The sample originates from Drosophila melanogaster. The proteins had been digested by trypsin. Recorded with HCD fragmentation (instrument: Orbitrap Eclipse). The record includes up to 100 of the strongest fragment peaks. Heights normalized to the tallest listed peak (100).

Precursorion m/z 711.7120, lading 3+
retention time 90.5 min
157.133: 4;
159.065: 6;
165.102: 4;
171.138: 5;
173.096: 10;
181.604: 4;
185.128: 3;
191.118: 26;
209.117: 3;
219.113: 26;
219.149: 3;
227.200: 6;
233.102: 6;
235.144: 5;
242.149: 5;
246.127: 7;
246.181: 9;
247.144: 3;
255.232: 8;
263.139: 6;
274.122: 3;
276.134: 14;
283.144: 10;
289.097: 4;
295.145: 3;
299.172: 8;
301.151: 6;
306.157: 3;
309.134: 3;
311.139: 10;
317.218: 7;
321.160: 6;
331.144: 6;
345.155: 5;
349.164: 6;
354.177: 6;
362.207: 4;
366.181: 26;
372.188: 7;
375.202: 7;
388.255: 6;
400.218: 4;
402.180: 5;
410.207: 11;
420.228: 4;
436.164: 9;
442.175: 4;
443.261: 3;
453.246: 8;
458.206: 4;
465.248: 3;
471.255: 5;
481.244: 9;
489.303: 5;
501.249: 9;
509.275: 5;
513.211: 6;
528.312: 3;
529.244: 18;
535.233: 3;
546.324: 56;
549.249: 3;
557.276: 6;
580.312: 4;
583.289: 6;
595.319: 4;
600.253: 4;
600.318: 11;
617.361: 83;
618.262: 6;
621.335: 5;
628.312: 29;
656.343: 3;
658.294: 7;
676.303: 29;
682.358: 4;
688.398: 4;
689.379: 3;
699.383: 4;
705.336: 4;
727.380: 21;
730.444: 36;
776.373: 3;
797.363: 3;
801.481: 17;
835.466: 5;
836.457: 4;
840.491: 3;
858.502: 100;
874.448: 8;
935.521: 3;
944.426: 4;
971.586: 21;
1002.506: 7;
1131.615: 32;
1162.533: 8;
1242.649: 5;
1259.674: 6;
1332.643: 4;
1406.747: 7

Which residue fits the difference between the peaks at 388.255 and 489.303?
Difference 101.048, in line with threonine (T) (residue mass 101.048).

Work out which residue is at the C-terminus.
Lysine, written K.

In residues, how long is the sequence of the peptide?
Residue count: 20.

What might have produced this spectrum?
AFFYVVFQC[+57.0215]LGAIAGTAAVK
Estimated probability: 0.99

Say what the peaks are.
* 858.502 = y10
* 617.361 = y7
* 546.324 = y6
* 730.444 = y8
* 1131.615 = y12
* 628.312 = b5
* 219.113 = b2
* 366.181 = b3
* 191.118 = a2
* 971.586 = y11
* 727.380 = b6
* 529.244 = b4
* 801.481 = y9
* 276.134 = FQ internal
* 600.318 = a5
* 410.207 = FYV internal
* 311.139 = FY internal
* 283.144 = FY-CO internal
* 501.249 = a4
* 436.164 = FQC[+57.0215] internal
* 246.181 = y2
* 1162.533 = b9
* 874.448 = b7
* 1406.747 = y14
* 246.127 = C[+57.0215]L-CO internal
* 317.218 = y3
* 1002.506 = b8
* 375.202 = VFQ internal
* 301.151 = AGTA internal
* 331.144 = C[+57.0215]LG internal
* 1259.674 = y13
* 388.255 = y4
* 263.139 = YV internal
* 557.276 = FFYV internal
* 242.149 = LGA internal
* 509.275 = FYVV internal
* 1242.649 = y13-NH3
* 489.303 = y5
* 402.180 = QC[+57.0215]L internal
* 621.335 = y13-H2O++
* 235.144 = YV-CO internal
* 458.206 = FFY internal
* 362.207 = YVV internal
* 289.097 = QC[+57.0215] internal
* 1332.643 = b11
* 157.133 = AI-CO internal
* 699.383 = a6
* 274.122 = C[+57.0215]L internal
* 247.144 = VF internal
* 840.491 = y10-H2O
* 535.233 = VFQC[+57.0215] internal
* 219.149 = VF-CO internal
* 185.128 = AI internal
* 528.312 = y6-H2O
* 549.249 = FQC[+57.0215]L internal
* 295.145 = FF internal